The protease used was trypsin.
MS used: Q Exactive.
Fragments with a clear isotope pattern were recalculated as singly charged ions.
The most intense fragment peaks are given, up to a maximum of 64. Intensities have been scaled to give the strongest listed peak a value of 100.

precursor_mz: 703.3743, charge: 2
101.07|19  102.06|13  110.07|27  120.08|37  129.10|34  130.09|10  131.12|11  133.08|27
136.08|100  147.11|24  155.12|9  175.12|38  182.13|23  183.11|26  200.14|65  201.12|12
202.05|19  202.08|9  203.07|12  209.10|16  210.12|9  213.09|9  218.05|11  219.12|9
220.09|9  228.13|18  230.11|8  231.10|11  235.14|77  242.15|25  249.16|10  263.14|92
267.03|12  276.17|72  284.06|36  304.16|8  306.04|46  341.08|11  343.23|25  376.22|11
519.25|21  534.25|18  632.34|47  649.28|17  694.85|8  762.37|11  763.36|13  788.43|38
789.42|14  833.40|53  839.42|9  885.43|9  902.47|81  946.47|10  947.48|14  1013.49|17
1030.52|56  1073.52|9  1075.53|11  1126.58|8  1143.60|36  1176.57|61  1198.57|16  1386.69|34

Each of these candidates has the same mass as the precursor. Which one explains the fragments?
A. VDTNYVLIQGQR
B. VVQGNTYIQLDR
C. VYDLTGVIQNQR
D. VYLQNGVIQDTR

Answer: D

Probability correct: 99%
Peak assignments: [(175.12, "y1"), (276.17, "y2"), (519.25, "y4"), (632.34, "y5"), (788.43, "y7"), (902.47, "y8"), (1030.52, "y9"), (1143.60, "y10"), (263.14, "b2"), (376.22, "b3"), (1126.58, "y10-NH3"), (235.14, "a2"), (242.15, "internal LQ"), (101.07, "imm(Q)"), (136.08, "imm(Y)")]